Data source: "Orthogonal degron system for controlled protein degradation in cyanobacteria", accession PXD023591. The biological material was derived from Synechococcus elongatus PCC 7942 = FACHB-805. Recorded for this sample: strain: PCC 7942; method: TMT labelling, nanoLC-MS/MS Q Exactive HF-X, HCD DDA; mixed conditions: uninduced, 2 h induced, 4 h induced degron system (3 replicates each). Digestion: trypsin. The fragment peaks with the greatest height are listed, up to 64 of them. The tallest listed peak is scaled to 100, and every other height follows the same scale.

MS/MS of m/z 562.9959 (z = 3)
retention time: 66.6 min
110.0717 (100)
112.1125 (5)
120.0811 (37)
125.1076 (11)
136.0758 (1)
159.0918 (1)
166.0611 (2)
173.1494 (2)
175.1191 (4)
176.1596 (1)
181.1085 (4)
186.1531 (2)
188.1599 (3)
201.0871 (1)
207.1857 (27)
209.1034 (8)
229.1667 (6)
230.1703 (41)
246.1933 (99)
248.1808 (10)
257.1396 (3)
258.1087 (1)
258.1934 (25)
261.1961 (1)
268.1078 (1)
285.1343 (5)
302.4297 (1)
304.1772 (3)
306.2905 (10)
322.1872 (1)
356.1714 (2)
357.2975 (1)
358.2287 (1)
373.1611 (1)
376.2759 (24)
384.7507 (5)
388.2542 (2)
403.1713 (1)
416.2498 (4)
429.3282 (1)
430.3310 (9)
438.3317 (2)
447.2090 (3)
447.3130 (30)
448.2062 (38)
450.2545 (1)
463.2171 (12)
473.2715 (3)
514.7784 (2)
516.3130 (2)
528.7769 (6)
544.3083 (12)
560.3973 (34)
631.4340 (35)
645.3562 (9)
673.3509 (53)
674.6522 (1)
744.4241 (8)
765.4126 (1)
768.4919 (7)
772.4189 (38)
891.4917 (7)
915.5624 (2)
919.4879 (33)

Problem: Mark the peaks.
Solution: 110.0717 is immonium H | 673.3509 is b4 | 230.1703 is tag ion | 772.4189 is b5 | 120.0811 is immonium F | 631.4340 is y4 | 560.3973 is y3 | 919.4879 is b6 | 447.3130 is y2 | 376.2759 is y1 | 544.3083 is b3 | 645.3562 is a4 | 209.1034 is internal HA | 744.4241 is a5 | 891.4917 is a6 | 768.4919 is y5 | 528.7769 is b7(2+) | 285.1343 is internal FH | 384.7507 is y5(2+) | 416.2498 is b1 | 181.1085 is internal HA-CO | 473.2715 is b2 | 257.1396 is internal FH-CO | 915.5624 is y6 | 516.3130 is a3 | 356.1714 is internal FHA | 388.2542 is a1 | 322.1872 is internal HAL | 159.0918 is immonium W | 201.0871 is internal AE | 258.1087 is internal GAE

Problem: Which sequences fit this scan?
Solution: {"(+229.16)-WGAEVFHALAK(+229.16)": "99%"}